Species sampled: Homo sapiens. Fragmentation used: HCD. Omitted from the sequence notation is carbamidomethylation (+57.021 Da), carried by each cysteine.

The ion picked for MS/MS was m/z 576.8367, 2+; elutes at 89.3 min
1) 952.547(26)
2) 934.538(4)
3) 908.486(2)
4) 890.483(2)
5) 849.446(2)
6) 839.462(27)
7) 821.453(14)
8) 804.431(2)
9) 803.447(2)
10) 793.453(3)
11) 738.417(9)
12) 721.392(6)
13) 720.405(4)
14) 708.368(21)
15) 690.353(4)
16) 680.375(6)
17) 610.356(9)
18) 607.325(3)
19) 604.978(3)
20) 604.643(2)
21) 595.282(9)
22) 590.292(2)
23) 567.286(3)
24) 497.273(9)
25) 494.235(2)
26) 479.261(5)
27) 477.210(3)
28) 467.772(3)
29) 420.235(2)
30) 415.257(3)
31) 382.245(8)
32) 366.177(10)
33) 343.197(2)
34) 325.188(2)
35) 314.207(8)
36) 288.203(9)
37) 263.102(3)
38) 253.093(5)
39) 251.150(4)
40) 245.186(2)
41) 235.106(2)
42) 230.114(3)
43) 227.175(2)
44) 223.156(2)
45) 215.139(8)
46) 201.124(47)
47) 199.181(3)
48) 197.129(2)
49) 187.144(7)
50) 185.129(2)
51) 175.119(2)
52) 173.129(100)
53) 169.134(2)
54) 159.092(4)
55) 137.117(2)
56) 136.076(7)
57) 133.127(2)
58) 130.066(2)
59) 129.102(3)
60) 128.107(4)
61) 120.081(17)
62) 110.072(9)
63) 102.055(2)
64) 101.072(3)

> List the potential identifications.
  SILTQIDHIL (prob. 0.99)

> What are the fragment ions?
245.186: y(2) +IL; 382.245: y(3) +H; 497.273: y(4) +D; 610.356: y(5) +I; 738.417: y(6) +Q; 839.462: y(7) +T; 420.235: y(7)^2+; 952.547: y(8) +L; 201.124: b(2) +SI; 314.207: b(3) +L; 415.257: b(4) +T; 908.486: b(8); 227.175: y(2)-18; 479.261: y(4)-18; 720.405: y(6)-18; 721.392: y(6)-17; 821.453: y(7)-18; 934.538: y(8)-18; 467.772: y(8)-18^2+; 890.483: b(8)-18; 173.129: a(2); 187.144: internal LT-28; 197.129: internal LT-18; 215.139: internal LT; 223.156: internal HI-28; 230.114: internal TQ; 251.150: internal HI; 253.093: internal DH; 325.188: internal LTQ-18; 343.197: internal LTQ; 366.177: internal IDH; 494.235: internal QIDH; 101.072: imm Q; 110.072: imm H

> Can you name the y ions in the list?
y2, y3, y4, y5, y6, y7 and y8.

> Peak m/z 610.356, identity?
m/z 610.356 is identified as y(5), representing the last 5 residues (IDHIL), charge 1+.